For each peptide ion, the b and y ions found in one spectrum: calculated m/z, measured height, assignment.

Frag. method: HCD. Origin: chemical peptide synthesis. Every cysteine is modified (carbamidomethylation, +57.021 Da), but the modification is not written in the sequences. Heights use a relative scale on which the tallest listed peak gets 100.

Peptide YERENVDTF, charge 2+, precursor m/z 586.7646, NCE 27
166.086  49.3 = y1
267.134  46.6 = y2
293.113  5.1 = b2
346.654  3.4 = b5²⁺
396.188  3.9 = b6²⁺
449.214  3.7 = b3
453.701  27.1 = b7²⁺
481.229  4.4 = y4
504.225  26.5 = b8²⁺
578.257  25.2 = b4
595.272  1.3 = y5
692.300  21.3 = b5
791.368  49.6 = b6
880.416  6.2 = y7
906.395  100.0 = b7
1007.443  45.1 = b8
1009.458  1.8 = y8

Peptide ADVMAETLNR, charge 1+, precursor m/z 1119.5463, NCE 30
175.119  15.7 = y1
286.140  8.1 = b3
402.246  4.0 = y3
417.180  7.5 = b4
488.217  7.0 = b5
503.294  26.5 = y4
617.260  3.9 = b6
703.373  6.0 = y6
718.308  4.3 = b7
834.414  3.6 = y7
933.482  100.0 = y8

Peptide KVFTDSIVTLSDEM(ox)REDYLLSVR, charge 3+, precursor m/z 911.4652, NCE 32
175.119  100.0 = y1
228.171  61.9 = b2
361.219  21.6 = y3
375.239  43.5 = b3
474.303  14.7 = y4
591.314  25.7 = b5
649.332  25.8 = y10²⁺
713.853  51.4 = y11²⁺
750.451  77.7 = y6
921.949  22.7 = y15²⁺
971.483  46.1 = y16²⁺
1028.025  17.6 = y17²⁺
1071.541  19.6 = y18²⁺
1129.054  22.5 = y19²⁺
1130.046  19.5 = b19²⁺
1179.578  65.3 = y20²⁺
1253.113  45.4 = y21²⁺